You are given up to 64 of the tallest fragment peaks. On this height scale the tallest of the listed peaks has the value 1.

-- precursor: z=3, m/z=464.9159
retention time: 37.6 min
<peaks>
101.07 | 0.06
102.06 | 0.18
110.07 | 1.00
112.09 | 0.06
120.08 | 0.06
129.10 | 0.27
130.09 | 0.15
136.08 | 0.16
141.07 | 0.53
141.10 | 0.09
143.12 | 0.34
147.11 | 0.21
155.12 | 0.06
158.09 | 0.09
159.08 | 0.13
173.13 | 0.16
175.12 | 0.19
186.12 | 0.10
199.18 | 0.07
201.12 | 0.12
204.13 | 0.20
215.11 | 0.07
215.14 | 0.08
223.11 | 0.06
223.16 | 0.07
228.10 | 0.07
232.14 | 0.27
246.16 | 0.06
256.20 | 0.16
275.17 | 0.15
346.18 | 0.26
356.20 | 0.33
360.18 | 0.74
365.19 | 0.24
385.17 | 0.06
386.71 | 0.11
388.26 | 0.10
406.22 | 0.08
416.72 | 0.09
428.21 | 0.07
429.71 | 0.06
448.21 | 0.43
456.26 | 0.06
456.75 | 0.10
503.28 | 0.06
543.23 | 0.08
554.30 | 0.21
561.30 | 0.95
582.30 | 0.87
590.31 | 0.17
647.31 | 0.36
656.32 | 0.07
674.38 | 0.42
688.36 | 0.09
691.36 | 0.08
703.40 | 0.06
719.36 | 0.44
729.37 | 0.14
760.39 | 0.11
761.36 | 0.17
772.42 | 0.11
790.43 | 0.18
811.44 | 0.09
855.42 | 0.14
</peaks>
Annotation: 101.07: imm Q; 102.06: imm E; 110.07: imm H; 112.09: imm R-NH3; 158.09: y1-NH3; 173.13: int IS-CO; 175.12: y1; 201.12: int IS; 215.11: y2-NH3; 232.14: y2; 356.20: b3; 360.18: b6²⁺; 406.22: y7²⁺; 416.72: b7²⁺; 448.21: y4; 554.30: a5; 561.30: y5; 582.30: b5; 674.38: y6; 691.36: a6; 719.36: b6; 811.44: y7
Proposed sequence: RAQPEHIISEGR, confident
PTMs: none; Formula: C58H97N21O19; Calculated monoisotopic mass: 1391.7270 Da; Precursor error: -0.8 ppm; Share of listed intensity explained: 54%; Cleavages seen: 7 of 11; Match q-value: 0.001; Organism: Mus musculus; Measured neutral mass: 1391.726 Da; Specificity: one end was not made by the enzyme

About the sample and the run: The sample was taken from Mus musculus. The proteins had been digested by trypsin. The spectra come from Q Exactive Plus, and fragmentation was by HCD.